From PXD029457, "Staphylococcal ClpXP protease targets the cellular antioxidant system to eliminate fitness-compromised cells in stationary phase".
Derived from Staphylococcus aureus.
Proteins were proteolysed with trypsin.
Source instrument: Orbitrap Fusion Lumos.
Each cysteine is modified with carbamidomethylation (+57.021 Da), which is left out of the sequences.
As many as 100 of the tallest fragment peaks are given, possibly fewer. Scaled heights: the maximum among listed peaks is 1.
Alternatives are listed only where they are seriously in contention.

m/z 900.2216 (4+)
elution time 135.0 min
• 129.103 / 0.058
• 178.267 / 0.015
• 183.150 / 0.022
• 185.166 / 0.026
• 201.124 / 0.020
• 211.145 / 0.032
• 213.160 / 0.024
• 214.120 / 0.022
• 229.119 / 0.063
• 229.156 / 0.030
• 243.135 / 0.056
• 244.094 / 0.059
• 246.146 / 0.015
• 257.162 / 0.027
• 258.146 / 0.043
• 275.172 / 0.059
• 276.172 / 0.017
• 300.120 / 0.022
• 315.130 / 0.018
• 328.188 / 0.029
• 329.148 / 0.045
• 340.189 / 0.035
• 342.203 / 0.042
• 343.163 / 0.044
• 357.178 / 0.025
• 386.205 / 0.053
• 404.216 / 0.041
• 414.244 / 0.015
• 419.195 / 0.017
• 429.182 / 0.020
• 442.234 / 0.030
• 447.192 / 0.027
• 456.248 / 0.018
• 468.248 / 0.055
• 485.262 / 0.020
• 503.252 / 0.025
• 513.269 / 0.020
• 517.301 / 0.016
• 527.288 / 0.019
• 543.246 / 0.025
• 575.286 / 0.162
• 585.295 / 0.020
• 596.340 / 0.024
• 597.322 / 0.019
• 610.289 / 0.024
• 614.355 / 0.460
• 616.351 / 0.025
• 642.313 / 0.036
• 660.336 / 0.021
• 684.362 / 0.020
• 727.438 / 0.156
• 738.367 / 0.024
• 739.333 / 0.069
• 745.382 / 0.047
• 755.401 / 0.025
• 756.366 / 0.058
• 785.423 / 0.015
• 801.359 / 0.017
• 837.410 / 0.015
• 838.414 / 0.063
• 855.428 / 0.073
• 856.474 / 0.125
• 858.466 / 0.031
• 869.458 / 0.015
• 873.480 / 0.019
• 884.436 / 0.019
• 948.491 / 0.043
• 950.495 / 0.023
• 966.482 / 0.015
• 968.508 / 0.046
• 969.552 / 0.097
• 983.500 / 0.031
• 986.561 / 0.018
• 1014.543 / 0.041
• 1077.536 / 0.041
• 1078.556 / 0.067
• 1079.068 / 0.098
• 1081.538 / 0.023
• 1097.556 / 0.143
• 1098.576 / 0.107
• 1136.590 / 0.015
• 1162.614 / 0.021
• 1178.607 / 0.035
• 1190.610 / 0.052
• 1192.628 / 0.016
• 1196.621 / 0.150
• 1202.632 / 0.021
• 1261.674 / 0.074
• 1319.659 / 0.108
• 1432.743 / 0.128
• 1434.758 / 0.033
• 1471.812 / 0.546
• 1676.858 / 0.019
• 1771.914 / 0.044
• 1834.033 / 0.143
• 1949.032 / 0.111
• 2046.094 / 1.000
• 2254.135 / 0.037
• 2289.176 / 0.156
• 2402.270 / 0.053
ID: GGVDLANEVLEVIDQPN(+0.98)SFKPLYELELPLEQK (confidence 0.80) / anything else (confidence 0.20)
Observed mass: 3596.857 Da
Fragment ions: 129.10 (y1-H2O), 183.15 (int. PL-CO), 185.17 (int. VL-CO), 201.12 (int. DL-CO), 211.15 (int. PL), 213.16 (int. VL), 214.12 (b3), 229.12 (int. DL), 243.14 (int. LE), 244.09 (int. NE), 257.16 (y2-H2O), 258.15 (y2-NH3), 275.17 (y2), 276.17 (int. FK), 300.12 (int. PN(+0.98)S), 315.13 (int. ANE), 328.19 (int. VDL), 329.15 (b4), 340.19 (int. ELP), 342.20 (int. EVL), 343.16 (int. NEV), 357.18 (int. IDQ), 386.21 (y3-H2O), 404.22 (y3), 442.23 (b5), 447.19 (int. PN(+0.98)SF), 456.25 (int. NEVL), 468.25 (int. PLEQ), 485.26 (int. ELEL), 503.25 (int. PLYE), 513.27 (b6), 517.30 (y4), 575.29 (int. PN(+0.98)SFK), 596.34 (y5-H2O), 597.32 (y5-NH3), 610.29 (b7-NH3), 614.36 (y5), 727.44 (y6), 739.33 (b8-NH3), 745.38 (int. PLYELE), 837.41 (b9-H2O), 855.43 (b9), 856.47 (y7), 950.50 (b10-H2O), 968.51 (b10), 1014.54 (y17-H2O 2+), 1079.07 (y18-NH3 2+), 1097.56 (b11), 1136.59 (y19-NH3 2+), 1178.61 (b12-H2O), 1192.63 (y20-H2O 2+), 1196.62 (b12), 1261.67 (y10), 1471.81 (y12), 1949.03 (y16), 2046.09 (y17), 2289.18 (y19), 2402.27 (y20)